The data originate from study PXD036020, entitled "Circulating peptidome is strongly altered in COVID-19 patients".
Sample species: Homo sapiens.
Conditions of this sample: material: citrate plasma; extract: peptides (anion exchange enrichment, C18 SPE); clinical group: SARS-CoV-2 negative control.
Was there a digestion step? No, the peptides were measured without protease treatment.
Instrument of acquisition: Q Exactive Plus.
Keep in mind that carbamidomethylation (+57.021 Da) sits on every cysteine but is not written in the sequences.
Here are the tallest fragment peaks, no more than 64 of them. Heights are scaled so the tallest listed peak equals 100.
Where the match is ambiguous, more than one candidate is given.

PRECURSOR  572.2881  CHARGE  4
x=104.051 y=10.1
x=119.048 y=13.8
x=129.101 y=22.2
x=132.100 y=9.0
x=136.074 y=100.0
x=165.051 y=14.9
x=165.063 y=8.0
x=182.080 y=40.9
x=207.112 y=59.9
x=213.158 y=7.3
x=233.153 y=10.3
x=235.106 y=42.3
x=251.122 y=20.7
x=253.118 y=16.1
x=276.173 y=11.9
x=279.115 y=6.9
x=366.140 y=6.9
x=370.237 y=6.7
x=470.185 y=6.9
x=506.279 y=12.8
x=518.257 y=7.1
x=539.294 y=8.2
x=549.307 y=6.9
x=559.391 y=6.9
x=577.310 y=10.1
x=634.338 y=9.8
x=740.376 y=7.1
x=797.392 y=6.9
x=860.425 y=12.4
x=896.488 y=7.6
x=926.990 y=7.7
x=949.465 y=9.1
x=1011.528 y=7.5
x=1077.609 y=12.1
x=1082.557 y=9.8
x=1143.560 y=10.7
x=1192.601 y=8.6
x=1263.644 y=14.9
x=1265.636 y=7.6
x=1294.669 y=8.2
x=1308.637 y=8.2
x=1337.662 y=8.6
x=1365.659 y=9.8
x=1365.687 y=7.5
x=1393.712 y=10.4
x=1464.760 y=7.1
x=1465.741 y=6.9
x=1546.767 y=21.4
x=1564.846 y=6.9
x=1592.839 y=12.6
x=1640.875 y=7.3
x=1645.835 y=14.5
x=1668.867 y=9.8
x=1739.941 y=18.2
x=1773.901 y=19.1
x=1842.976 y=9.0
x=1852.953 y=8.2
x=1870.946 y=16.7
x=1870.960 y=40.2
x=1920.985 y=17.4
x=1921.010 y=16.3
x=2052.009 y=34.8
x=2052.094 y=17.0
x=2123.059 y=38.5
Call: YAMFKVGPEADKYRLTYAY (0.99)
Calculated mass: 2285.1191 Da; Error: +1.8 ppm; Intensity explained: 58%; Bonds covered: 14 of 18; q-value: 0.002; Organism: Homo sapiens; Observed mass: 2285.123 Da; Stretches of unproven order: P8-E9, Y13-T16
Peaks accounted for:
x=104.051 y=10.1 [imm(M)]
x=119.048 y=13.8 [unknown]
x=129.101 y=22.2 [unknown]
x=132.100 y=9.0 [unknown]
x=136.074 y=100.0 [imm(Y)]
x=165.051 y=14.9 [unknown]
x=165.063 y=8.0 [unknown]
x=182.080 y=40.9 [y(1)]
x=207.112 y=59.9 [a(2)]
x=213.158 y=7.3 [unknown]
x=233.153 y=10.3 [unknown]
x=235.106 y=42.3 [b(2)]
x=251.122 y=20.7 [internal MF-CO]
x=253.118 y=16.1 [y(2)]
x=276.173 y=11.9 [unknown]
x=279.115 y=6.9 [internal MF]
x=366.140 y=6.9 [unknown]
x=370.237 y=6.7 [unknown]
x=470.185 y=6.9 [unknown]
x=506.279 y=12.8 [internal MFKV]
x=518.257 y=7.1 [unknown]
x=539.294 y=8.2 [y(8)^2]
x=549.307 y=6.9 [unknown]
x=559.391 y=6.9 [unknown]
x=577.310 y=10.1 [unknown]
x=634.338 y=9.8 [unknown]
x=740.376 y=7.1 [b(6)]
x=797.392 y=6.9 [b(7)]
x=860.425 y=12.4 [unknown]
x=896.488 y=7.6 [unknown]
x=926.990 y=7.7 [b(16)-H2O^2]
x=949.465 y=9.1 [y(7)]
x=1011.528 y=7.5 [unknown]
x=1077.609 y=12.1 [unknown]
x=1082.557 y=9.8 [unknown]
x=1143.560 y=10.7 [parent^2]
x=1192.601 y=8.6 [y(9)]
x=1263.644 y=14.9 [y(10)]
x=1265.636 y=7.6 [unknown]
x=1294.669 y=8.2 [unknown]
x=1308.637 y=8.2 [unknown]
x=1337.662 y=8.6 [b(12)]
x=1365.659 y=9.8 [unknown]
x=1365.687 y=7.5 [unknown]
x=1393.712 y=10.4 [unknown]
x=1464.760 y=7.1 [unknown]
x=1465.741 y=6.9 [unknown]
x=1546.767 y=21.4 [y(13)]
x=1564.846 y=6.9 [unknown]
x=1592.839 y=12.6 [unknown]
x=1640.875 y=7.3 [unknown]
x=1645.835 y=14.5 [y(14)]
x=1668.867 y=9.8 [unknown]
x=1739.941 y=18.2 [unknown]
x=1773.901 y=19.1 [y(15)]
x=1842.976 y=9.0 [unknown]
x=1852.953 y=8.2 [b(16)-H2O]
x=1870.946 y=16.7 [b(16)]
x=1870.960 y=40.2 [unknown]
x=1920.985 y=17.4 [y(16)]
x=1921.010 y=16.3 [unknown]
x=2052.009 y=34.8 [y(17)]
x=2052.094 y=17.0 [unknown]
x=2123.059 y=38.5 [y(18)]